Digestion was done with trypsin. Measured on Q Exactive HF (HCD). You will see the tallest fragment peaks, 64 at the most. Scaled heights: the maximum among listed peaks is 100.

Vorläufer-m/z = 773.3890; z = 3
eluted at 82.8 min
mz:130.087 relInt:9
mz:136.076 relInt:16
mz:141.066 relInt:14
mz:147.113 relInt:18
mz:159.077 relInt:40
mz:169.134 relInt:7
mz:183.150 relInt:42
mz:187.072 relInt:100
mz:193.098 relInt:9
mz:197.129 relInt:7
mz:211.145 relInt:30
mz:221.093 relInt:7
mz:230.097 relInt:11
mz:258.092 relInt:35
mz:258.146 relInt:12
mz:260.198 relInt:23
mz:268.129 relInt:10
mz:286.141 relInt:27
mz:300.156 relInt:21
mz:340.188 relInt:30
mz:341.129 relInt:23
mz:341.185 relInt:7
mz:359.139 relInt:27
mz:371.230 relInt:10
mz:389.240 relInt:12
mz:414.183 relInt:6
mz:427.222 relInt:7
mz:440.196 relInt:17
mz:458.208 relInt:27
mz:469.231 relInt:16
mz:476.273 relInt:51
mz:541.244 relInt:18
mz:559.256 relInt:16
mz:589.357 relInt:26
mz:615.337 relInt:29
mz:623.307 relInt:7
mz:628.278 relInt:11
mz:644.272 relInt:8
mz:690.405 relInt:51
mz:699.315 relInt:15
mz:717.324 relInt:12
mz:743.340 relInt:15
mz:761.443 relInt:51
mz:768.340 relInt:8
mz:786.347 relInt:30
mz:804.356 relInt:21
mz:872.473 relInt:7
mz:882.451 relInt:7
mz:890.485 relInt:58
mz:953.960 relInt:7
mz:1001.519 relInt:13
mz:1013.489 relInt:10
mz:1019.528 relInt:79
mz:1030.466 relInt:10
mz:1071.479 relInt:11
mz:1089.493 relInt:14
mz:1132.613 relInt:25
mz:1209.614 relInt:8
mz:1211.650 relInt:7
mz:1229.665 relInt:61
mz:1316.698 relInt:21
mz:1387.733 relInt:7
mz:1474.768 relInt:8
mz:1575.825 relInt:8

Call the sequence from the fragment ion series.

From precursor m/z 773.3890 and charge 3+, the neutral mass comes to 2317.145 Da.

y series, read from the C-terminus, beginning at water plus a proton (19.018):
y1 147.113: +128.095 = K
y2 260.198: +113.085 = L/I
y3 389.240: +129.042 = E
y4 476.273: +87.033 = S
y5 589.357: +113.084 = L/I
y6 690.405: +101.048 = T
y7 761.443: +71.038 = A
y8 890.485: +129.042 = E
y9 1019.528: +129.043 = E
y10 1132.613: +113.085 = L/I
y11 1229.665: +97.052 = P
y12 1316.698: +87.033 = S
y13 1387.733: +71.035 = A
y14 1474.768: +87.035 = S
y15 1575.825: +101.057 = T
Gap between the last y ion and the whole peptide (MH+): 742.33 = a stretch that the mass alone does not identify

Reading from the N-terminal end, the b series starts at a proton (1.007):
b 187.072: +186.065 = a gap (could be W, or A + D, or E + G, in either order)
b 286.141: +99.069 = V
b 644.272: +358.131 = a stretch that the mass alone does not identify
b 743.340: +99.068 = V
b 1089.493: +346.153 = a stretch that the mass alone does not identify

From these steps alone: [gap 186.065]V[gap 358.131]VTSASPLEEATLSELK. Mass does not tell L from I, so L stands for either.

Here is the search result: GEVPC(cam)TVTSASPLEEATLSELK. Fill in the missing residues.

186.065 = GE (calculated 186.064)
358.131 = PC(cam)T (calculated 358.131)
Whole peptide: calculated 2317.136 Da, measured 2317.145.

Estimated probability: 99%
Matched peaks:
130.09	y1-NH3
147.11	y1
159.08	a2
169.13	internal VP-CO
183.15	internal PL-CO
187.07	b2
197.13	internal VP
211.15	internal PL
230.10	internal PC(cam)-CO
258.09	internal PC(cam)
258.15	a3
260.20	y2
268.13	b3-H2O
286.14	b3
340.19	internal PLE
341.13	internal PC(cam)T-H2O
359.14	internal PC(cam)T
371.23	y3-H2O
389.24	y3
427.22	internal SPLE
458.21	internal VPC(cam)T
469.23	internal PLEE
476.27	y4
559.26	internal PC(cam)TVT
589.36	y5
615.34	y11++
644.27	b6
690.41	y6
743.34	b7
761.44	y7
872.47	y8-H2O
890.49	y8
1001.52	y9-H2O
1019.53	y9
1071.48	b11-H2O
1089.49	b11
1132.61	y10
1211.65	y11-H2O
1229.67	y11
1316.70	y12
1387.73	y13
1474.77	y14
1575.83	y15